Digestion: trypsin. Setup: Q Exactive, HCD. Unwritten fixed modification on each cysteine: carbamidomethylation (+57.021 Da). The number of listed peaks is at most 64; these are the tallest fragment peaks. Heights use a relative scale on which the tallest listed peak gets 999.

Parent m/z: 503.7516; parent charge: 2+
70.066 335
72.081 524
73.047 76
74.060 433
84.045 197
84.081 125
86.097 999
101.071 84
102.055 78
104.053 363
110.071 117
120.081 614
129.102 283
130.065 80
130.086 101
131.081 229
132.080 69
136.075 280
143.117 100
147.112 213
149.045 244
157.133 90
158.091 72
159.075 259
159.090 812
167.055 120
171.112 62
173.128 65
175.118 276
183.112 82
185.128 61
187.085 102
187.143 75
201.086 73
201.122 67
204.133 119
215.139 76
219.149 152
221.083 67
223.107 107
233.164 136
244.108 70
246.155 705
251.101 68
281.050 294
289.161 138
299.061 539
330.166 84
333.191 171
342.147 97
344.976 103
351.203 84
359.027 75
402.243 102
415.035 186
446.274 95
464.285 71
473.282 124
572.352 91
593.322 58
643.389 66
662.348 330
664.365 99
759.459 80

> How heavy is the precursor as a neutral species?
The expression (m/z − 1.00728) × 2 evaluates to 1005.489 Da.

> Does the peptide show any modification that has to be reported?
None.

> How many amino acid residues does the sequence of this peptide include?
The peptide has 8 residues.

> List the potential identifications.
TGWSELWK (confidence 99%)

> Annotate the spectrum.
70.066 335 n/a
72.081 524 n/a
73.047 76 n/a
74.060 433 a1+
84.045 197 Imm-E-H2O
84.081 125 Imm-K-NH3
86.097 999 Imm-L/I
101.071 84 n/a
102.055 78 Imm-E
104.053 363 n/a
110.071 117 n/a
120.081 614 n/a
129.102 283 y1-H2O+
130.065 80 n/a
130.086 101 y1-NH3+
131.081 229 a2+
132.080 69 n/a
136.075 280 n/a
143.117 100 n/a
147.112 213 y1+
149.045 244 n/a
157.133 90 n/a
158.091 72 n/a
159.075 259 b2+
159.090 812 Imm-W
167.055 120 n/a
171.112 62 n/a
173.128 65 n/a
175.118 276 n/a
183.112 82 n/a
185.128 61 n/a
187.085 102 n/a
187.143 75 n/a
201.086 73 n/a
201.122 67 n/a
204.133 119 n/a
215.139 76 n/a
219.149 152 n/a
221.083 67 n/a
223.107 107 n/a
233.164 136 n/a
244.108 70 n/a
246.155 705 n/a
251.101 68 n/a
281.050 294 n/a
289.161 138 n/a
299.061 539 n/a
330.166 84 internal-SEL
333.191 171 y2+
342.147 97 n/a
344.976 103 n/a
351.203 84 n/a
359.027 75 n/a
402.243 102 n/a
415.035 186 n/a
446.274 95 y3+
464.285 71 n/a
473.282 124 n/a
572.352 91 n/a
593.322 58 n/a
643.389 66 n/a
662.348 330 y5+
664.365 99 n/a
759.459 80 n/a

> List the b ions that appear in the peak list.
b2.

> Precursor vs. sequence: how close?
The calculated m/z comes out at 503.7533, for an error of -3.3 ppm.

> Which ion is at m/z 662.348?
The signal at m/z 662.348 is annotated y5+: the last 5 residues (SELWK), charge 1+.